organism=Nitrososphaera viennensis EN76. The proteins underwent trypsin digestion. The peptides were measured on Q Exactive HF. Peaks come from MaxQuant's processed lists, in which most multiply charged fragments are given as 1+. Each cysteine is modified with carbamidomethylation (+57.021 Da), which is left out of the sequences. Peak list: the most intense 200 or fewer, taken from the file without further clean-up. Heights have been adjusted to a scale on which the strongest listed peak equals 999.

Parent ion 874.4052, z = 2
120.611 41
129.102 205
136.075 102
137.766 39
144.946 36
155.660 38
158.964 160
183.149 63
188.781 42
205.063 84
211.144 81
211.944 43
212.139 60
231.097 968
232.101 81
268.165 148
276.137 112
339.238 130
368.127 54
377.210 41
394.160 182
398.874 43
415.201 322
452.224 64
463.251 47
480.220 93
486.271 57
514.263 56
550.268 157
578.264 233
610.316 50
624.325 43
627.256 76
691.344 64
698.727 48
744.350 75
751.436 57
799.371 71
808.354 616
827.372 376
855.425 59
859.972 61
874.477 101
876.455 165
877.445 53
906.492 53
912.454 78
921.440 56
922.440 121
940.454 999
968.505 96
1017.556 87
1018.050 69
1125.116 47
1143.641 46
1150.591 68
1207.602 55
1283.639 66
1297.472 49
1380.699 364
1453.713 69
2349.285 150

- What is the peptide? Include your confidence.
    HDNIM(+15.99)TVIPIGM(+15.99)YPD (confidence 99%)

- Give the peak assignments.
  m/z 231.097: y(2)
m/z 394.160: y(3)
m/z 808.354: y(7)
m/z 921.440: y(8)
m/z 480.220: b(4)
m/z 627.256: b(5)
m/z 827.372: b(7)
m/z 940.454: b(8)
m/z 1150.591: b(10)
m/z 876.455: b(8)-CH4SO
m/z 922.440: b(8)-H2O
m/z 1453.713: b(13)-CH4SO
m/z 799.371: b(14)-NH3 2+
m/z 452.224: a(4)
m/z 183.149: int(IP-CO)
m/z 205.063: int(GM(+15.99))
m/z 211.144: int(IP)
m/z 268.165: int(PIG)
m/z 368.127: int(GM(+15.99)Y)
m/z 415.201: int(PIGM(+15.99))
m/z 578.264: int(PIGM(+15.99)Y)
m/z 136.075: Y immonium
m/z 232.101: y(2) isotope

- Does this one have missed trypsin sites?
  It has none.

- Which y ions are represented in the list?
  y2, y3, y7 and y8.